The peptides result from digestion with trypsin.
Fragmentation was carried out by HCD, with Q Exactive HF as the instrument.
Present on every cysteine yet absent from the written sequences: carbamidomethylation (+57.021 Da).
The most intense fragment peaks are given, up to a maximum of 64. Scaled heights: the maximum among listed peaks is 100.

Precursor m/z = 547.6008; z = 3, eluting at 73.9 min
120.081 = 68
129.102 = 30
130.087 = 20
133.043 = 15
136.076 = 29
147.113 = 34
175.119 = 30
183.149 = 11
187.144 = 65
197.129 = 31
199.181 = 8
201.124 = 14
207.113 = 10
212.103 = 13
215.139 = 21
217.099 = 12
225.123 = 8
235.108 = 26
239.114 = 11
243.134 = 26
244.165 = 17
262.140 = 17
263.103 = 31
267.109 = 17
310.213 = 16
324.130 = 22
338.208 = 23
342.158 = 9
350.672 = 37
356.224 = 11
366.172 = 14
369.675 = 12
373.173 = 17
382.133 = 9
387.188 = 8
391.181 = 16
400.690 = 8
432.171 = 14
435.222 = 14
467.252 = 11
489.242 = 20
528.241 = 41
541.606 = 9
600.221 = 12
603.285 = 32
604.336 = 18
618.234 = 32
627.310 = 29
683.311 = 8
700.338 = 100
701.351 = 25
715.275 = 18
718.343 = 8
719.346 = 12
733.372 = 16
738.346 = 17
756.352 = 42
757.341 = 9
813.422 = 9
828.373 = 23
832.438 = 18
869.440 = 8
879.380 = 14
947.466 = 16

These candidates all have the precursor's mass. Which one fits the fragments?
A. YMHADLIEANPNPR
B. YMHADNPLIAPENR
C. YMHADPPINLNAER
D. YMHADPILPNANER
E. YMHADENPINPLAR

D = YMHADPILPNANER.

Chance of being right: 0.99
Marked peaks:
| m/z | ion |
|---|---|
| 136.076 | immonium Y |
| 175.119 | y(1) |
| 324.130 | int. HAD |
| 342.158 | y(6)-NH3++ |
| 350.672 | y(6)++ |
| 432.171 | b(3) |
| 489.242 | y(4) |
| 600.221 | b(5)-H2O |
| 603.285 | y(5) |
| 618.234 | b(5) |
| 683.311 | y(6)-NH3 |
| 700.338 | y(6) |
| 813.422 | y(7) |
| 828.373 | b(7) |